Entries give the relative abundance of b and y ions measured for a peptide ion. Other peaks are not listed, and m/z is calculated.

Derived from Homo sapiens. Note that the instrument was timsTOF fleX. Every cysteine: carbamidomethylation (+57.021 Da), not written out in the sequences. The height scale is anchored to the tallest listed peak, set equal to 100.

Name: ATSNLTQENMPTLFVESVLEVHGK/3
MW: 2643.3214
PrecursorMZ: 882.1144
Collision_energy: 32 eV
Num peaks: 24
374.167 76 b4
440.262 50 y4
487.251 50 b5
569.304 70 y5
588.299 37 b6
682.388 100 y6
716.357 69 b7
777.930 63 y14++
781.457 20 y7
843.450 36 y15++
845.400 8 b8
868.489 31 y8
900.472 52 y16++
959.443 59 b9
964.993 82 y17++
997.531 44 y9
1029.022 36 y18++
1079.546 54 y19++
1090.483 38 b10
1096.600 9 y10
1236.626 65 y22++
1243.668 42 y11
1249.615 64 b23++
1288.584 11 b12

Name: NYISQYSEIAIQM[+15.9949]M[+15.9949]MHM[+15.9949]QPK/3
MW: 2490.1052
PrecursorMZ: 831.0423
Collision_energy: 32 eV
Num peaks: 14
278.114 100 b2
391.198 88 b3
478.230 35 b4
605.248 57 y9++
606.288 51 b5
697.308 41 y11++
769.352 43 b6
861.888 29 y14++
943.419 85 y15++
1007.449 49 y16++
1050.965 34 y17++
1081.430 34 y8
1107.507 91 y18++
1189.038 12 y19++

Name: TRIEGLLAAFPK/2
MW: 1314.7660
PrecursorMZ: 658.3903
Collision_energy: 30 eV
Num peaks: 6
244.166 90 y2
670.388 23 b6
783.472 100 b7
854.509 54 b8
925.547 34 b9
1072.615 39 b10

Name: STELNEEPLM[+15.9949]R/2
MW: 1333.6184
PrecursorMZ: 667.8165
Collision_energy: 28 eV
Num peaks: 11
318.130 100 b3
431.214 46 b4
532.291 37 y4
545.257 37 b5
661.334 46 y5
674.299 82 b6
790.376 62 y6
803.342 17 b7
904.419 54 y7
1017.503 17 y8
1146.546 20 y9

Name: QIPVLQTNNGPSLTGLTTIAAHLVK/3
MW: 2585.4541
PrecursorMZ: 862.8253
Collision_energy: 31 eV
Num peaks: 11
359.265 99 y3
551.355 60 b5
567.361 77 y5
638.398 82 y6
761.454 100 y15++
789.964 100 y16++
852.530 78 y8
954.531 85 y19++
1018.560 69 y20++
1171.147 10 b23++
1173.163 86 y23++

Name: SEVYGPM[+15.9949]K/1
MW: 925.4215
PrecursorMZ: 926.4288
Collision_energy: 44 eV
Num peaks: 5
316.150 97 b3
391.201 69 y3
448.222 100 y4
611.286 78 y5
710.354 52 y6

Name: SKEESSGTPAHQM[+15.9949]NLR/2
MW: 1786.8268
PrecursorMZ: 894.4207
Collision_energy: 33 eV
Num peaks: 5
677.340 100 y5
806.353 32 b8
814.399 82 y6
982.489 78 y8
1239.560 45 b12

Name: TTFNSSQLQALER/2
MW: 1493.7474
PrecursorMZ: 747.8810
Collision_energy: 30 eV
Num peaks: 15
304.162 98 y2
417.246 91 y3
464.214 55 b4
488.283 100 y4
551.246 61 b5
616.341 77 y5
638.278 47 b6
729.425 34 y6
766.337 72 b7
857.484 55 y7
944.516 72 y8
1031.548 93 y9
1145.591 39 y10
1191.600 56 b11
1292.659 69 y11

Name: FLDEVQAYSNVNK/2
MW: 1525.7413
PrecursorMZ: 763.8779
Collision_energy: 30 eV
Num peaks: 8
505.229 100 b4
561.299 66 y5
604.298 100 b5
795.400 37 y7
923.458 99 y8
1022.527 85 y9
1053.489 17 b9
1266.600 58 b11

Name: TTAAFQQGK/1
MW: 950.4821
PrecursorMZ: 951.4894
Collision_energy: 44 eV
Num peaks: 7
460.251 59 y4
492.245 49 b5
607.320 79 y5
620.304 79 b6
678.357 57 y6
748.362 91 b7
749.394 100 y7

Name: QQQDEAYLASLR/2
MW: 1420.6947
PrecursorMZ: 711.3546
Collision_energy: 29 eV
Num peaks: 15
257.124 32 b2
375.235 100 y3
446.272 51 y4
500.210 46 b4
559.356 48 y5
629.253 36 b5
700.290 6 b6
722.420 75 y6
793.457 74 y7
922.499 46 y8
1037.526 74 y9
1047.474 42 b9
1134.506 6 b10
1165.585 32 y10
1293.643 6 y11

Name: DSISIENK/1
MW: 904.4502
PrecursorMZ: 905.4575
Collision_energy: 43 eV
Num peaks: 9
390.198 69 y3
403.182 73 b4
503.282 58 y4
516.266 90 b5
590.314 62 y5
645.309 78 b6
703.398 73 y6
759.352 55 b7
790.430 100 y7

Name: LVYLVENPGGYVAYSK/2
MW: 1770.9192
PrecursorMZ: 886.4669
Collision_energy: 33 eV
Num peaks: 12
376.223 44 b3
489.307 41 b4
588.376 100 b5
717.418 81 b6
787.398 53 y7
831.461 42 b7
941.473 37 y9
1055.516 15 y10
1184.558 50 y11
1283.627 46 y12
1375.726 24 b13
1396.711 7 y13